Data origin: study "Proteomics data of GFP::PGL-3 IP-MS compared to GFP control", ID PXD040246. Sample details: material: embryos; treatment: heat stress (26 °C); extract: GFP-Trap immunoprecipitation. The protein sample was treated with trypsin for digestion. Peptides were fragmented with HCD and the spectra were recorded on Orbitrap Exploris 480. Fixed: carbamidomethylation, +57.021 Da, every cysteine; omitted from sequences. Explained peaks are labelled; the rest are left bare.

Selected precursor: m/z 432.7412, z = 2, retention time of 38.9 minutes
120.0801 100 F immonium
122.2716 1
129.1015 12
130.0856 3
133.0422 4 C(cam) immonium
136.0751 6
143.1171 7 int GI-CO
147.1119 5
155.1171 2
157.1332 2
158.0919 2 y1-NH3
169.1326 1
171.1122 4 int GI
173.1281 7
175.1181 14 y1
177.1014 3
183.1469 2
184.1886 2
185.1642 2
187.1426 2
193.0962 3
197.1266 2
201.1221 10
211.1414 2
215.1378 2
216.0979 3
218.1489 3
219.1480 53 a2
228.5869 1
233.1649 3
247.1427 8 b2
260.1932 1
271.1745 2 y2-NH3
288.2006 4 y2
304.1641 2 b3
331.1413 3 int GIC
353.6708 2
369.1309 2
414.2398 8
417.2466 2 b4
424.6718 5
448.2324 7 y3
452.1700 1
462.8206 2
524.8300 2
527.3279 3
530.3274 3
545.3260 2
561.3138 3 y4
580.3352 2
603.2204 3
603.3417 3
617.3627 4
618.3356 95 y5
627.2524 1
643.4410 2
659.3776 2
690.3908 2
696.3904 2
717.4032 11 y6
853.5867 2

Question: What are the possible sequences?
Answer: FVGICIR (0.99)

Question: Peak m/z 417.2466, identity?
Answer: The annotation at m/z 417.2466 is b4, which stands for the first 4 residues (FVGI), charge 1+.

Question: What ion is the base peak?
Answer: The identity of the m/z 120.0801 peak is F immonium: the immonium ion of phenylalanine.